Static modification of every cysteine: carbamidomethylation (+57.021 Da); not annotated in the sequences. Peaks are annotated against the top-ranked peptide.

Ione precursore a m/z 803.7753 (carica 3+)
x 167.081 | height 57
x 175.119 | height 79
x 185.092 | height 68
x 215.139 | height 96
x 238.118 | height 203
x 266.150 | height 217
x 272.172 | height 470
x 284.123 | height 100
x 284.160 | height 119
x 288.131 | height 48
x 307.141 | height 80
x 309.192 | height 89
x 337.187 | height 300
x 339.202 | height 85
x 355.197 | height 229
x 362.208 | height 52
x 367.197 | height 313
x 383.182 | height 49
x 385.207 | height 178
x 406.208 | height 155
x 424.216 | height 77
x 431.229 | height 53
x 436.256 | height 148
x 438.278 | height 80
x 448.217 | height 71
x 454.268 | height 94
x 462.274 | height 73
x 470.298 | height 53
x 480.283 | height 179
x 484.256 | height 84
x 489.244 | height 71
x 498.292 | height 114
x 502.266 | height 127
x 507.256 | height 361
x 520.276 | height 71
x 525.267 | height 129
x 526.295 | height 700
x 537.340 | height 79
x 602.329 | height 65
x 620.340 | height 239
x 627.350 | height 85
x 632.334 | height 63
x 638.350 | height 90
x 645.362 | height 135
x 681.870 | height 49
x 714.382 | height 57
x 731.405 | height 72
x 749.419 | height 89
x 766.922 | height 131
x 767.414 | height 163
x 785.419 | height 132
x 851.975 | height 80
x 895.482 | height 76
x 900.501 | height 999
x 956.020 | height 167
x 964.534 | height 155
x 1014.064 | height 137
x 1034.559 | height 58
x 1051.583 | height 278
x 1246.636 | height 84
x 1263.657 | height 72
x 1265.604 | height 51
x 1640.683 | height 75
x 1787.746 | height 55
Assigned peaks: none made
Candidate: none found
Measured neutral mass: 2408.304 Da

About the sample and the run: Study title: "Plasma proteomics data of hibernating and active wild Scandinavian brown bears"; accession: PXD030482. The sample comes from Ursus arctos arctos. Sample details: material: blood plasma (EDTA); extract: 50K MWCO filter permeate. Peptides were generated by digestion with trypsin. Note that the data were acquired on Q Exactive HF with HCD fragmentation.